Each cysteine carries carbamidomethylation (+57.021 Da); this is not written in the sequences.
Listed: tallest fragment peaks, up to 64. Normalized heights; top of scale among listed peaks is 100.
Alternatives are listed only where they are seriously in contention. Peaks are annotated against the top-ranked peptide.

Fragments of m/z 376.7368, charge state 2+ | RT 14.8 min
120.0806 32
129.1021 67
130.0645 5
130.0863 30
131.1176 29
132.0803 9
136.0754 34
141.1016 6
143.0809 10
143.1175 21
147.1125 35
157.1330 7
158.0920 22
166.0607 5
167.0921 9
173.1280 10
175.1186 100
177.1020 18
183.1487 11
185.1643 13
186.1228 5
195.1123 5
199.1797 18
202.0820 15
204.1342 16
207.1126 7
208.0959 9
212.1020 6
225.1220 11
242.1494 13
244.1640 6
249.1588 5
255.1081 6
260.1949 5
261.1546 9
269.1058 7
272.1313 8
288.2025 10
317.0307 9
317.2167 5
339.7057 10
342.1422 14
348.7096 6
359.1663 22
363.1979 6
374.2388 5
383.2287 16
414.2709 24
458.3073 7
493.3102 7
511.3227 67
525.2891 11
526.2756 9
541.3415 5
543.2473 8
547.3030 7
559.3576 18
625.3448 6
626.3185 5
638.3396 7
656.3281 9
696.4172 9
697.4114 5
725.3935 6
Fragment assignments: y1-H2O (129.1021); y1-NH3 (130.0863); y1 (147.1125); y2-H2O (186.1228); y2 (204.1342); b2-NH3 (225.1220); b2 (242.1494); y3 (317.2167); y4 (414.2709); y5 (511.3227)
Candidates, best first:
1. LQPPLGK (confidence 98%)
PTMs: none
Formula: C35H61N9O9
Mass error: -0.2 ppm
Explained intensity: 29%
Bond coverage: 5 of 6
Neutral mass: 751.459 Da
Order not fixed by the main ion series: L1-Q2

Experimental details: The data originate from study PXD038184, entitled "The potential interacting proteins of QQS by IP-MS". Sample: Arabidopsis thaliana. Sample conditions: material: anthers; time: flower stage 12-15; extract: immunoprecipitate. The proteins were cleaved with trypsin. MS/MS on LTQ, fragmentation by HCD.